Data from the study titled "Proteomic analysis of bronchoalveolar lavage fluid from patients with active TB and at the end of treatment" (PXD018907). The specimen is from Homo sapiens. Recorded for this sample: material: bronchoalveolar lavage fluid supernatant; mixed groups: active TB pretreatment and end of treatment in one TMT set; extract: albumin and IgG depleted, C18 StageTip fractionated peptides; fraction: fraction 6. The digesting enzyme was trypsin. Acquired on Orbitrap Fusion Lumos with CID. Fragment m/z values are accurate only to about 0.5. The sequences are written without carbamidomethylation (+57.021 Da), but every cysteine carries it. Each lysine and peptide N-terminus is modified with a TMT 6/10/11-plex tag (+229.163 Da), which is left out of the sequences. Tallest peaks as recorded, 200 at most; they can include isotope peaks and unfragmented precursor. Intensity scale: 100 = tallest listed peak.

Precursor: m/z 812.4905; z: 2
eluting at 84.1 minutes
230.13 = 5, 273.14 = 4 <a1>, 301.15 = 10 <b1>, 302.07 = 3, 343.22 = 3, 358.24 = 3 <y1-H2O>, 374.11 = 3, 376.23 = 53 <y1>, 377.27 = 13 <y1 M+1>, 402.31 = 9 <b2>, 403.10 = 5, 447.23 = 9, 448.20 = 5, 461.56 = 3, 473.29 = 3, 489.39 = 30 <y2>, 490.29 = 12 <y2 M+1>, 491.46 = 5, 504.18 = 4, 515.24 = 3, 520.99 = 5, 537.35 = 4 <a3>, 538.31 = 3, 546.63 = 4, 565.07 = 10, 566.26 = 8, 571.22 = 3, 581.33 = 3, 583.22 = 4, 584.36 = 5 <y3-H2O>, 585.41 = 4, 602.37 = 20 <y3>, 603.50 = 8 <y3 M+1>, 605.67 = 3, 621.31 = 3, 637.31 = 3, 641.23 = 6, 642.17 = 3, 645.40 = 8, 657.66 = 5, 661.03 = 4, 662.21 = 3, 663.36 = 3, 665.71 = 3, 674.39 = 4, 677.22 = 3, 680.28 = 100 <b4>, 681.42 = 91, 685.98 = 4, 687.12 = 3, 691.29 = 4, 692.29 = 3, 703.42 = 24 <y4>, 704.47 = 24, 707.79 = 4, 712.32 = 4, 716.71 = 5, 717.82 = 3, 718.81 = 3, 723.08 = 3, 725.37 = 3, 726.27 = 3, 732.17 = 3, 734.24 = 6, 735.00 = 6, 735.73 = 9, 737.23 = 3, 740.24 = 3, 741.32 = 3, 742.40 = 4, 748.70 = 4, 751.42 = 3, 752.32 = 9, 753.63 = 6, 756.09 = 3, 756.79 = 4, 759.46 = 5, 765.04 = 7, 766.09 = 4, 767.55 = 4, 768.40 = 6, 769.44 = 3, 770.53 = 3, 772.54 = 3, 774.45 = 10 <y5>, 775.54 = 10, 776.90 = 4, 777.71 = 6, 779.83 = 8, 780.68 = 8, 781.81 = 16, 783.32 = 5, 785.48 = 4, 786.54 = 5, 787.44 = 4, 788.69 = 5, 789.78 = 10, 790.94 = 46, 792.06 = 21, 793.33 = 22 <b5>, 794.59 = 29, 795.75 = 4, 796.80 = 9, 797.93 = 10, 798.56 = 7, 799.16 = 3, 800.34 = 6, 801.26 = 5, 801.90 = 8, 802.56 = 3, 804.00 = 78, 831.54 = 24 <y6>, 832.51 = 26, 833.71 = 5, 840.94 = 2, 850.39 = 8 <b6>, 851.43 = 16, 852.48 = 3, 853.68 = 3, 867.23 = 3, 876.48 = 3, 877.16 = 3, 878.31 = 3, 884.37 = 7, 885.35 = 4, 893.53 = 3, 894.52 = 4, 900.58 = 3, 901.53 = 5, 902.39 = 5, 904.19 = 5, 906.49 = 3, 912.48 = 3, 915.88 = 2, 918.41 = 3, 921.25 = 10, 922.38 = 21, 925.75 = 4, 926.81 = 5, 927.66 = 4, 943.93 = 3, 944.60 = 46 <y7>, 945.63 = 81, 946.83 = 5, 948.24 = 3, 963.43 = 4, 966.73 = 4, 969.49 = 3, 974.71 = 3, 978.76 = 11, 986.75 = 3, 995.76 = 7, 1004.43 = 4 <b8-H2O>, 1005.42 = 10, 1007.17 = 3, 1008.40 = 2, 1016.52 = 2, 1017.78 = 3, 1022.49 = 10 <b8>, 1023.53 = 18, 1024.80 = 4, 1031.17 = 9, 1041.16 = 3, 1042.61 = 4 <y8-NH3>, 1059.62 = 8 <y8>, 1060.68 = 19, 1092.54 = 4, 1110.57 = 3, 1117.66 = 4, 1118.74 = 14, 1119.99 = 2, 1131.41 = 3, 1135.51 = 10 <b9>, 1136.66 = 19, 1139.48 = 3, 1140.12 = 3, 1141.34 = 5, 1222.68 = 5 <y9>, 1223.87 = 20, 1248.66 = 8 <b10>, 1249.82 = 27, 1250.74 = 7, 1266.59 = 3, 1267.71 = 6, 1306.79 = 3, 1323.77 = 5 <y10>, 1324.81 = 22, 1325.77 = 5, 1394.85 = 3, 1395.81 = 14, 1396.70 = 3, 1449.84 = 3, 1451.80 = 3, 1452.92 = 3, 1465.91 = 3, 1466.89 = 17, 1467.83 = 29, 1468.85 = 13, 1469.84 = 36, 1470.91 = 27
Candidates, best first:
* ATYDLGATLLK (high)
Mods: only the fixed ones; Formula: C69[13C]8H128N14[15N]2O21; Calculated monoisotopic mass: 1622.9649 Da; Precursor error: +0.9 ppm; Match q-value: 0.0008; From protein: Thyroxine-binding globulin (SERPINA7, P05543); Location: 312-322; Organism: Homo sapiens; Observed mass: 1622.966 Da; Specificity: one end was not made by the enzyme; Order taken from the database: none